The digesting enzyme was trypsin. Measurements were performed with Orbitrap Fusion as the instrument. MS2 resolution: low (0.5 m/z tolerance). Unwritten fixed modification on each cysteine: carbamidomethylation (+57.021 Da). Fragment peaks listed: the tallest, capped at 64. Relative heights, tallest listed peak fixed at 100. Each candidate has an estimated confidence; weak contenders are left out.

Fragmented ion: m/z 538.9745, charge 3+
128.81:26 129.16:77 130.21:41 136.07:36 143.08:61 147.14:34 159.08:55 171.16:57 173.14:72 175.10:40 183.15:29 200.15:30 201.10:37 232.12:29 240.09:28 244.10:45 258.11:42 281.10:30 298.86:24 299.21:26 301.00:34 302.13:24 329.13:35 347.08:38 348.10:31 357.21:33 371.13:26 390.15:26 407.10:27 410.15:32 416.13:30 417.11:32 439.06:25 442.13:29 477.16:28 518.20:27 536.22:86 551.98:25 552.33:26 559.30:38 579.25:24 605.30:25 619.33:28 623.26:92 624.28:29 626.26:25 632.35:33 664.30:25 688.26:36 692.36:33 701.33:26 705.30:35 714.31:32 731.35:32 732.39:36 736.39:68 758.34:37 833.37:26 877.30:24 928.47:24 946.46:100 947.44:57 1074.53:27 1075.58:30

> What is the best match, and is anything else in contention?
VAQEIKPIISPYEK
Assignment confidence: very strong
Other contenders: none

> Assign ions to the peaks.
147.14 (y1); 439.06 (y3); 536.22 (y4); 623.26 (y5); 736.39 (y6); 946.46 (y8); 1074.53 (y9); 758.34 (y13²⁺); 171.16 (b2); 299.21 (b3); 518.20 (y4-H2O); 605.30 (y5-H2O); 928.47 (y8-H2O); 281.10 (b3-H2O); 410.15 (b4-H2O); 143.08 (a2); 136.07 (imm. Y); 624.28 (y5+i); 947.44 (y8+i)